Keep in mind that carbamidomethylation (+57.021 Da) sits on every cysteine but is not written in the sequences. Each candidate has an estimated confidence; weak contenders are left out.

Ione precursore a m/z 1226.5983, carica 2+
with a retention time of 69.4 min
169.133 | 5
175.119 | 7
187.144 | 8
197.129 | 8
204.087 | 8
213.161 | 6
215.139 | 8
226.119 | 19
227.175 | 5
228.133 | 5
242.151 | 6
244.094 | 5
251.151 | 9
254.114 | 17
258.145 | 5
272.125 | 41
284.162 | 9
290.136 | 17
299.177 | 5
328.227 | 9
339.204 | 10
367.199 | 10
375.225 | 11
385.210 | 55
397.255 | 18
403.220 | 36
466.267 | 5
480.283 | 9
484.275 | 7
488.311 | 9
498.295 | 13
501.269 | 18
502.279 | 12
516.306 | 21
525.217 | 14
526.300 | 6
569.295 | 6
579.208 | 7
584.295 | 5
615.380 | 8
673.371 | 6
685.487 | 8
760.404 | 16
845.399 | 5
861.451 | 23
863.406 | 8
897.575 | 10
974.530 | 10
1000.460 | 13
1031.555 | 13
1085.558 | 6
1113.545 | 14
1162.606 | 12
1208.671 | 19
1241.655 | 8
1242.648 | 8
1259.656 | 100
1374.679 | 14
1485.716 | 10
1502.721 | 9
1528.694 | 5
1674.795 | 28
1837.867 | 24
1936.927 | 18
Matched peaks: internal TL-CO 187.14; internal TL-H2O 197.13; internal IV 213.16; internal TL 215.14; internal LI 227.18; internal DQ 244.09; internal HL 251.15; b3-H2O 272.13; b3 290.14; internal TLI 328.23; a4 375.23; b4-H2O 385.21; y3 397.26; b4 403.22; a5 488.31; b5-H2O 498.30; b5 516.31; y4 526.30; b6 615.38; y5 673.37; y6 760.40; y7 861.45; y8 974.53; y9 1031.56; y10 1162.61; y11-H2O 1241.66; y11 1259.66; y12 1374.68; y13-NH3 1485.72; y13 1502.72; y15 1674.80; y16 1837.87; y17 1936.93
Possible identities:
1. TSTLIVYGDQDPMGLTSFEHLK [fairly high, 90%]
Modified residues: none
Chemical formula: C109H170N26O36S
Calculated mass: 2451.1992 Da
Intensity explained: 67%
From protein: Putative protein-lysine deacylase ABHD14B (ABHD14B, A0A6J2CDS2)
Residues: 152-173
Observed mass: 2451.182 Da
Order taken from the database: T1-T3, G8-D9, H20-K22

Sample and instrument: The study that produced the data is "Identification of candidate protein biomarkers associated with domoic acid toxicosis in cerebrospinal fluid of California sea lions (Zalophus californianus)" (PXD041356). The sample derives from Zalophus californianus. Experimental condition: material: cerebrospinal fluid; setting: stranded animals in rehabilitation, collected post-mortem. Protease used: trypsin. The instrument in this experiment was Orbitrap Fusion Lumos.